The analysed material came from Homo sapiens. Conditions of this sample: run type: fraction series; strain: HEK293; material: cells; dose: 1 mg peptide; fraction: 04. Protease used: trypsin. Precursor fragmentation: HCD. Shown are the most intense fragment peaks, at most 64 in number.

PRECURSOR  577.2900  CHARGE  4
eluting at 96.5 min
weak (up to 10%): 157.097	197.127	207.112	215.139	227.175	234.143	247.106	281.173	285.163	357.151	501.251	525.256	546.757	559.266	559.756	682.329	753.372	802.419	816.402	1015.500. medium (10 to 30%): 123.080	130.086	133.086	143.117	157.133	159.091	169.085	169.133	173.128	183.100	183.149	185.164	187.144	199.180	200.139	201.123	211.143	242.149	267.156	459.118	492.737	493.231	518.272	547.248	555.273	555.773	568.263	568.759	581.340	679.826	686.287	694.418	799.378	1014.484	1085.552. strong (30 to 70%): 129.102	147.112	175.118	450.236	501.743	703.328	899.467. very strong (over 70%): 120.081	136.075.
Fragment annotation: y1+ +K (147.11); y4+ +HYA (518.27); y7+ +VNA (802.42); y8+ +P (899.47); y8++ (450.24); y9+ +D (1014.48); y10+ +A (1085.55); b3+ +NNQ (357.15); b6+ +FQA (703.33); b7+ +L (816.40); y1-H2O+ (129.10); y1-NH3+ (130.09); y2-H2O+ (200.14); y2-NH3+ (201.12); y4-NH3+ (501.25); y12-H2O++ (679.83); b6-NH3+ (686.29); b7-NH3+ (799.38); internal PVNAHY (682.33); Imm-F (120.08); Imm-Y (136.08)
Ranking:
  NNQFQALLQYADPVNAHYAK with an M+1 precursor, high
Elemental formula: C104H153N29O31 | Calculated monoisotopic mass: 2304.1287 Da | Cleavages seen: 9 of 19 | Source protein: Polypyrimidine tract-binding protein 3 (PTBP3, O95758) | Position in protein: 217-236 | Taxon: Homo sapiens | Residues whose order the peaks leave open: N1-Q3, F4-A6, L8-Y10, V14-A16, H17-A19